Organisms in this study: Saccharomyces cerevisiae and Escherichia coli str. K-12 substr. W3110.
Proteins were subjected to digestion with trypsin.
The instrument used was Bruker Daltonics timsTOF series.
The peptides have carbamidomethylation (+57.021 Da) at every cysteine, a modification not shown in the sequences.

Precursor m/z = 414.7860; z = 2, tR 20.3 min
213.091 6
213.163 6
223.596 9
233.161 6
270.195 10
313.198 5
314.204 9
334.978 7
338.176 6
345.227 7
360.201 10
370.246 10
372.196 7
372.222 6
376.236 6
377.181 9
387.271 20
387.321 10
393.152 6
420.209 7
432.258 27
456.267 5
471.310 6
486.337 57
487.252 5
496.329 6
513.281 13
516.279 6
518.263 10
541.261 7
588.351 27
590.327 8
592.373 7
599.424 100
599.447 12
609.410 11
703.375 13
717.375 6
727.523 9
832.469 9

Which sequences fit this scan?
TKLVLVR
Match probability: 95%

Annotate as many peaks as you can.
y3 (387.271) | y4 (486.337) | y5 (599.424) | y6 (727.523) | y3-NH3 (370.246)

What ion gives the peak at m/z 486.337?
The peak at m/z 486.337 is the ion y4, which here means the last 4 residues (VLVR), charge 1+.

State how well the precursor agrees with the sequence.
Calculation gives m/z 414.7869, hence an error of -2.2 ppm.